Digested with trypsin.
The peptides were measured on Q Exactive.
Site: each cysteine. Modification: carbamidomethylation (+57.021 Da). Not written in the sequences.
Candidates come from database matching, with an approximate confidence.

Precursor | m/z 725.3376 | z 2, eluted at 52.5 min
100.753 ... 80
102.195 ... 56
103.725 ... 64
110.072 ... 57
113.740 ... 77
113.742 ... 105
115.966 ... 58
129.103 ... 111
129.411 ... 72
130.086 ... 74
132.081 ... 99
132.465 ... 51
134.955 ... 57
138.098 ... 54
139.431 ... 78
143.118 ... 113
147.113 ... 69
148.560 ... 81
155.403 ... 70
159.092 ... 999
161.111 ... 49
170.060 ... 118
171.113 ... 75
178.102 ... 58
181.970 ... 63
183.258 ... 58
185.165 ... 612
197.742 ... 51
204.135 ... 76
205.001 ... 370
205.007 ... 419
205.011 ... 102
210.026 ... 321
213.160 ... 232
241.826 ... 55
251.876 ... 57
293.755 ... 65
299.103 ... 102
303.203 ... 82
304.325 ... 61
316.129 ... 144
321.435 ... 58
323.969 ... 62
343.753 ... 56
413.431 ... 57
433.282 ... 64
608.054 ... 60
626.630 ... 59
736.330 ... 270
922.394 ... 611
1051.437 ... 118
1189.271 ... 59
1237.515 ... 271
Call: IVWEGEGCSEVGK
Reliability: 99%
Mods: only the fixed ones
Precursor error: +0.0 ppm
Intensity explained: 50%
Bond coverage: 7 of 12
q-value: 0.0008
Explained peaks: 147.113 [y1], 204.135 [y2], 303.203 [y3], 736.330 [y7], 922.394 [y9], 1051.437 [y10], 1237.515 [y11], 213.160 [b2], 129.103 [y1-18], 130.086 [y1-17], 185.165 [a2], 316.129 [int. WE], 159.092 [imm. W]